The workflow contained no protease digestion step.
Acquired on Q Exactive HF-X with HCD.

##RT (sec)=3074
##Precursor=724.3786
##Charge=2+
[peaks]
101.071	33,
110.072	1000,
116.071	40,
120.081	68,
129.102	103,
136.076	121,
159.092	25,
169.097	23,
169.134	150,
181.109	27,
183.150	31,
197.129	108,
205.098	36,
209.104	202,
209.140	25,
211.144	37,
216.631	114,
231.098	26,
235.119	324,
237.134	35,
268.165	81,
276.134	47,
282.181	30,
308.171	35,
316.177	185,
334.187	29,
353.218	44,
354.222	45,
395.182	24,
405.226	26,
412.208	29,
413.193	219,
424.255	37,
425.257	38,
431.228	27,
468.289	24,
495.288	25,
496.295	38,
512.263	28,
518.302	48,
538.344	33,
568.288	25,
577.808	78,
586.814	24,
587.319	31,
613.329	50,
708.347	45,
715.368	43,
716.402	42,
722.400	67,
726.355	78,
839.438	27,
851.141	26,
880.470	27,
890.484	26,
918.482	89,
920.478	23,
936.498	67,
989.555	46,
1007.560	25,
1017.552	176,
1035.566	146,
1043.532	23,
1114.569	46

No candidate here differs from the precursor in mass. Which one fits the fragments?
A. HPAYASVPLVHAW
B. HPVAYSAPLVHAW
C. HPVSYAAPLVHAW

Option B, HPVAYSAPLVHAW. A count of matched b and y ions gives 11 for A, 17 for B and 13 for C.

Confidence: high, 99%
Assigned peaks: imm. H 110.072, imm. Y 136.076, imm. W 159.092, int(AP) 169.097, int(PV-CO) 169.134, int(HA-CO) 181.109, int(PL-CO) 183.150, int(PV) 197.129, y_1 205.098, int(HA) 209.104, int(VH-CO) 209.140, int(PL) 211.144, b_2 235.119, int(VH) 237.134, int(PVA) 268.165, y_2 276.134, int(APL) 282.181, int(VHA) 308.171, b_3-H2O 316.177, b_3 334.187, y_3-H2O 395.182, b_4 405.226, b_8++ 412.208, y_3 413.193, int(PVAY) 431.228, y_4 512.263, b_5 568.288, b_11-H2O++ 577.808, b_11++ 586.814, b_11++ M+1 587.319, b_12-H2O++ 613.329, b_7-H2O 708.347, parent-H2O++ 715.368, y_6 722.400, b_7 726.355, y_8 880.470, b_9-H2O 918.482, b_9 936.498, b_10-H2O 1017.552, b_10 1035.566, y_9 1043.532, y_10 1114.569